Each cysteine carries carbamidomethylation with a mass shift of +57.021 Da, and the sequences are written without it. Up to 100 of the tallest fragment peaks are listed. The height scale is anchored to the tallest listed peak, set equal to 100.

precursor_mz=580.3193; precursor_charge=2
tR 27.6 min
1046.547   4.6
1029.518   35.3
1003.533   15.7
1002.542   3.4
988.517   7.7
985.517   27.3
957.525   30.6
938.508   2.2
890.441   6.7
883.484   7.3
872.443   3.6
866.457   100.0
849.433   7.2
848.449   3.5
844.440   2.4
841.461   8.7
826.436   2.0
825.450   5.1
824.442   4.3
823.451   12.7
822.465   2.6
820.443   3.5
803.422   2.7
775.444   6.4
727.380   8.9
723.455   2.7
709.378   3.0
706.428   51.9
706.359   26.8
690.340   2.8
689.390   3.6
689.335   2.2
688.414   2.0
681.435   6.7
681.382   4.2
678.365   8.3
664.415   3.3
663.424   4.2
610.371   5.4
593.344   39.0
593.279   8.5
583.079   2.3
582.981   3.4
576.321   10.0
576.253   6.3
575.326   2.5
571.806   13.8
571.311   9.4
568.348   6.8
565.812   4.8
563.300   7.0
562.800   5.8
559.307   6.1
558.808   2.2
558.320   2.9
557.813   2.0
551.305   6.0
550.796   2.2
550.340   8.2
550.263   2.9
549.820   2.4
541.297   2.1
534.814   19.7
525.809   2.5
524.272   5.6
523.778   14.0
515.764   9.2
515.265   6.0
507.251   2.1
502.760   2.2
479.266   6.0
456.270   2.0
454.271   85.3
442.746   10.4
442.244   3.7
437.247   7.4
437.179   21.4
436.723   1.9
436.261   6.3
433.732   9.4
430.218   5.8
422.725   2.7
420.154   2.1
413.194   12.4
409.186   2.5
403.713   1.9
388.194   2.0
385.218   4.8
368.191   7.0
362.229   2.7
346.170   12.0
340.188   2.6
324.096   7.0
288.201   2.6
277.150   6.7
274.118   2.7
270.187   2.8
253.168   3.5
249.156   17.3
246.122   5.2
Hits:
  LYCLRPS[Dehydrated]LR	0.70
Matched peaks: 866.457 y7-NH3, 454.271 y4, 706.428 y6-NH3, 593.344 y5-NH3, 1029.518 y8-NH3, 957.525 a8, 985.517 b8, 706.359 b5, 437.179 b3, 249.156 a2, 523.778 y8^2, 571.806 parent-NH3^2, 433.732 y7-NH3^2, 571.311 parent-H2O^2, 593.279 YCLR internal, 678.365 a5, 437.247 y4-NH3, 883.484 y7, 324.096 YC internal, 277.150 b2, 436.261 y4-H2O, 515.265 y8-NH3^2, 430.218 CLR internal, 610.371 y5, 246.122 CL-CO internal, 1046.547 y8, 442.244 y7^2, 872.443 b7, 550.263 b4, 723.455 y6, 803.422 b6, 362.229 y6^2, 274.118 CL internal, 340.188 y3-NH3, 288.201 y2, 409.186 a3, 844.440 a7, 689.335 b5-NH3, 436.723 b7^2

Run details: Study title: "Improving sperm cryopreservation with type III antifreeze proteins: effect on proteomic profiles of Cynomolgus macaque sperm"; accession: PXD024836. Conditions of this sample: organism: Macaca fascicularis; material: sperm. Protein cleavage by trypsin. Run on timsTOF Pro.